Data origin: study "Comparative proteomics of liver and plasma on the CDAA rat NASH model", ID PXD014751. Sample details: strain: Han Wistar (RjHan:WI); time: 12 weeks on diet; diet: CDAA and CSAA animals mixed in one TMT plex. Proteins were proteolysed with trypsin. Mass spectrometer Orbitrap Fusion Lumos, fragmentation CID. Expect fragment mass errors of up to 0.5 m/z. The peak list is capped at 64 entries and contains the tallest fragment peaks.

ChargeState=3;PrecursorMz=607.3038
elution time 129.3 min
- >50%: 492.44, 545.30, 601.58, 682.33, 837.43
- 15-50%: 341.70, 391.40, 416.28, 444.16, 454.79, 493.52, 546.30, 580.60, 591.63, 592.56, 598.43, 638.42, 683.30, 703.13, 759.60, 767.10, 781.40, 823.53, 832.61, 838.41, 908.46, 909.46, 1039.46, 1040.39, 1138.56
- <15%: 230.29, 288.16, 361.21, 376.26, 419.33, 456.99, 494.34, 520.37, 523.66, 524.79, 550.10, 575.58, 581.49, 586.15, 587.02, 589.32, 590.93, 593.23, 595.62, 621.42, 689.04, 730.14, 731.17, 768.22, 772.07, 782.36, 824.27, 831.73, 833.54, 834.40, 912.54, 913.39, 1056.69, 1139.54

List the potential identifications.
#1 (+229.16)-MPYTDAMVHEIQR, 0.99

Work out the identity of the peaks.
y5++ 341.70
b1 361.21
y6++ 391.40
y3 416.28
b6++ 454.79
y7++ 456.99
y8++ 492.44
b7++ 520.37
y4 545.30
y4 isotope 546.30
y9++ 550.10
prec-H2O+++ 601.58
b3 621.42
b9++ 638.42
y5 682.33
y5 isotope 683.30
b10++ 703.13
b11++ 759.60
y6 781.40
y6 isotope 782.36
b12++ 823.53
b5 837.43
b5 isotope 838.41
b6 908.46
b6 isotope 909.46
y7 912.54
y7 isotope 913.39
b7 1039.46
b7 isotope 1040.39
b8 1138.56
b8 isotope 1139.54